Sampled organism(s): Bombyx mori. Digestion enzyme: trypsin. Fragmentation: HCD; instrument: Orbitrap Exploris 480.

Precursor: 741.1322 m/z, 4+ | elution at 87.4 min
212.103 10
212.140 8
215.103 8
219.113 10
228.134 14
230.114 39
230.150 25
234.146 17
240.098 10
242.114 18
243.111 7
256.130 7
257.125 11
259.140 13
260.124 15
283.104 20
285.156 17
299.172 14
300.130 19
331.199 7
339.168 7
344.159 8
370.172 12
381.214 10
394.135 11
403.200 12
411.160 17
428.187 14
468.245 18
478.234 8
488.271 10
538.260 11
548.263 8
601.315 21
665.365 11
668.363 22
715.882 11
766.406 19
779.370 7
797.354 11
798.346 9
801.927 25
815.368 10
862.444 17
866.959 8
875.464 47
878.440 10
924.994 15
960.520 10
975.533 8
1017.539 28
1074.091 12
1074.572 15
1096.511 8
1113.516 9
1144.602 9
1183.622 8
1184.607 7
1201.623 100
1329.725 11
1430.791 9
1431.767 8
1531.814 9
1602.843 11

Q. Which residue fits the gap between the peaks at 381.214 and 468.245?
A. The residue matching the gap of 87.031 is serine (S), residue mass 87.032.

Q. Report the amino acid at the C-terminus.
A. K = lysine.

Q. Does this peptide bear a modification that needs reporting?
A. Yes. The peptide carries the following: carbamidomethylation on H21.

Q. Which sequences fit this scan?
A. SATQGNQQINAVFATTKPEIH(+57.02)SLSFSK - 0.90

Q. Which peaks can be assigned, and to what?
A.
y10+: 1201.623
y15++: 875.464
internal TQ: 230.114
y18++: 1017.539
internal TK: 230.150
y14++: 801.927
y6+: 668.363
y10++: 601.315
y13++: 766.406
internal QGN: 300.130
b3-H2O+: 242.114
y4+: 468.245
y7+: 862.444
y2+: 234.146
internal NAV: 285.156
b3+: 260.124
y16++: 924.994
internal IN: 228.134
internal QGNQ: 428.187
internal INA: 299.172
y19++: 1074.091
b4-H2O+: 370.172
internal QQ: 257.125
y14+: 1602.843
y12++: 715.882
b8-H2O+: 797.354
y11++: 665.365
y11+: 1329.725
y8++: 488.271
b8+: 815.368
internal FA: 219.113
y3+: 381.214
internal TQ-H2O: 212.103
y17++: 960.520
y13+: 1531.814
b8-NH3+: 798.346
b11+: 1113.516
y12+: 1430.791
internal TK-H2O: 212.140
y10-H2O+: 1183.622
y15-NH3++: 866.959
b11-NH3+: 1096.511
y8+: 975.533
internal TTK: 331.199
y10-NH3+: 1184.607
internal NQ: 243.111